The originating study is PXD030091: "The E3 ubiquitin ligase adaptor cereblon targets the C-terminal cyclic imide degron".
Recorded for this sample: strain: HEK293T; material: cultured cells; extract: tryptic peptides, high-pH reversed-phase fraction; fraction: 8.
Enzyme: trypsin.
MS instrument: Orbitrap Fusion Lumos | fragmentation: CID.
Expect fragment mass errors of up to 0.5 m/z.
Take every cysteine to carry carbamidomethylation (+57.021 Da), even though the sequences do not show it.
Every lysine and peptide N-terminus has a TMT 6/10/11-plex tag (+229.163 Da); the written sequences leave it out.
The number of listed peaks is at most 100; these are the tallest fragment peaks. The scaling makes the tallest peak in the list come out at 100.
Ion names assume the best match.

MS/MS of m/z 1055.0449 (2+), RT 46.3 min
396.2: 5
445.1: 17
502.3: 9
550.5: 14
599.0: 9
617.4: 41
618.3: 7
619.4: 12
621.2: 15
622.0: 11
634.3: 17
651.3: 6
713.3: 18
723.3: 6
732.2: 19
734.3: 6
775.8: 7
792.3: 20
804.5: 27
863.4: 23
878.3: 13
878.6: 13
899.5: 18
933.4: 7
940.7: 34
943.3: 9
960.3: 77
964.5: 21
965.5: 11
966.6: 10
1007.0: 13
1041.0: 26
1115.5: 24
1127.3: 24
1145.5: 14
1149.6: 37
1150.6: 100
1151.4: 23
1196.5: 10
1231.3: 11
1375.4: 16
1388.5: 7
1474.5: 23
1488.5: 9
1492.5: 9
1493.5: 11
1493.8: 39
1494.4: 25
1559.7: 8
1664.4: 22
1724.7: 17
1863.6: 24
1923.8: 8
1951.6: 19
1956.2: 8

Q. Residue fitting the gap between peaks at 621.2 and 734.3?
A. A gap of 113.1 fits leucine or isoleucine (L/I), residue mass 113.1.

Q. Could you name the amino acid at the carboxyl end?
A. Lysine, K.

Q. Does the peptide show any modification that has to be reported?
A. Modifications to report: none.

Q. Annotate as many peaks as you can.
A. 621.2 [y4], 734.3 [y5], 878.3 [y7], 1149.6 [y10], 804.5 [y14++], 445.1 [b2], 502.3 [b3], 617.4 [b4], 960.3 [b7], 1488.5 [b13], 1559.7 [b14], 1388.5 [y12-NH3], 943.3 [b7-NH3], 618.3 [b4 13C]

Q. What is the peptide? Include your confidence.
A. TNGDSQQPSSSGLASSK - 0.99

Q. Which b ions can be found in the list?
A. b2, b3, b4, b7, b13 and b14.

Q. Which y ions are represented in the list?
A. y4, y5, y7, y10 and y14.